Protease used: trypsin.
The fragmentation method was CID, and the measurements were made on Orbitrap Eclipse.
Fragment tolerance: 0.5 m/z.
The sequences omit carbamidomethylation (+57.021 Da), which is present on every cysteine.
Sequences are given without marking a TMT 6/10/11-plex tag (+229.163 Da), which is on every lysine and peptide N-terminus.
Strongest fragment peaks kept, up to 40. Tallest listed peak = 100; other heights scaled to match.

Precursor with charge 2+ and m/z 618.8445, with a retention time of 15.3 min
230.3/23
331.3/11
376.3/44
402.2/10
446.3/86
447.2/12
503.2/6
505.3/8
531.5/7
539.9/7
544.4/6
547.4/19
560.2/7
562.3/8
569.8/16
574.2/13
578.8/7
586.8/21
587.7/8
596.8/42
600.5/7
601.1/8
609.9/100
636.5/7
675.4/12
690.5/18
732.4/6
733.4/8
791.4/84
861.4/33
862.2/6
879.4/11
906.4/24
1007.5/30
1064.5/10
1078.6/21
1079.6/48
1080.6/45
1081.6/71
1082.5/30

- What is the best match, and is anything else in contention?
  #1 TDTAGGEK: very high, 99%

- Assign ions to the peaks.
  - b1, 331.3
- y1, 376.3
- b2, 446.3
- b2 iso1, 447.2
- y2, 505.3
- y3-H2O, 544.4
- b3, 547.4
- y3, 562.3
- b4-H2O, 600.5
- p-H2O++, 609.9
- b5, 675.4
- y5, 690.5
- b6, 732.4
- y6, 791.4
- b7, 861.4
- b7 iso1, 862.2
- y7, 906.4